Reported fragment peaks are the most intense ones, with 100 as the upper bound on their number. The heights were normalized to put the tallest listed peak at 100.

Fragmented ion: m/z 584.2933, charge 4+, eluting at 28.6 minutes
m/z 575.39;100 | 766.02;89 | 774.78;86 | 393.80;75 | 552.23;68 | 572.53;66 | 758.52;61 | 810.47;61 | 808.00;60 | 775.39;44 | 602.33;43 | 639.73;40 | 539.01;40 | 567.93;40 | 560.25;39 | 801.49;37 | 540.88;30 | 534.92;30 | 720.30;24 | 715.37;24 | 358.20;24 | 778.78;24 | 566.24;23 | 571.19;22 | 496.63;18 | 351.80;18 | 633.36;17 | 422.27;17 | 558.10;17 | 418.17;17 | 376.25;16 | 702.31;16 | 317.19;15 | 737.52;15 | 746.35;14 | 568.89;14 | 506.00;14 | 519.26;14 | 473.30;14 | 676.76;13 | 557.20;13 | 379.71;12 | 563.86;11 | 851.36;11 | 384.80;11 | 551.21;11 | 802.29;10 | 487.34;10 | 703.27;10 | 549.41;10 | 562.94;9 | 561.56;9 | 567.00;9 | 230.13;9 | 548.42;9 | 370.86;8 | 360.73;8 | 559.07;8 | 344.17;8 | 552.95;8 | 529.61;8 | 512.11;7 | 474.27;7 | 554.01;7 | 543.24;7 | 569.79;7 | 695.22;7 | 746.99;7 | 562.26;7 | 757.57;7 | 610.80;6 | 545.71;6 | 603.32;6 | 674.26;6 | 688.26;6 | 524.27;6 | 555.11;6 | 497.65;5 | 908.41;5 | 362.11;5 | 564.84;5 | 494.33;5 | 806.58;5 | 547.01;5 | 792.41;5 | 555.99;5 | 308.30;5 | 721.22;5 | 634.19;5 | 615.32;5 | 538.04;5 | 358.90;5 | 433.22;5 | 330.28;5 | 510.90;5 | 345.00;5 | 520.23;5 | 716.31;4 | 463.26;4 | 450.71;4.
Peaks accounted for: 418.17: y3 +ENR, 519.26: y4 +T, 633.36: y5 +N, 720.30: y6 +S, 549.41: y9^2+ +DYV, 674.26: y11^2+ +LH, 746.35: y13^2+ +GS, 774.78: y14^2+ +G, 810.47: y15^2+ +A, 487.34: b2 +K[+229.1629]E, 602.33: b3 +D, 715.37: b4 +L, 358.20: b4^2+, 393.80: b5^2+ +A, 422.27: b6^2+ +G, 758.52: b12^2+, 808.00: b13^2+ +V, 539.01: b13^3+, 851.36: b14^2+ +S, 908.41: b15^2+ +N, 639.73: b16^3+ +T, 702.31: y6-H2O, 330.28: a1, 520.23: y4 13C, 603.32: b3 13C, 634.19: y5 13C, 716.31: b4 13C, 721.22: y6 13C
Likeliest peptide: K[+229.1629]EDLAGGSLHDYVSNTENR
Reliability: 0.95
Molecular formula: C95[13C]4H157N28[15N]O36
Monoisotopic mass: 2333.1451 Da
Error: -0.4 ppm
Intensity explained: 39%
Observed mass: 2333.144 Da
Order taken from the database: K1-E2, G7-S8, L9-H10, D11-Y12, E17-R19

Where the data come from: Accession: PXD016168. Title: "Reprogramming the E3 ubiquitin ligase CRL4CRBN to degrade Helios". Sample origin: Homo sapiens. Sample details: run type: fraction series; strain: Jurkat; material: cells; health: T-cell acute lymphoblastic leukemia cell line; time: 4 hours; tmt channels: vehicle (DMSO) x3, ALV1 1 µM, ALV2 1 µM; fraction: 1. The digest was prepared with trypsin. Measured on Orbitrap Fusion Lumos (CID). Fragments were measured at unit resolution, so match them within 0.5 m/z.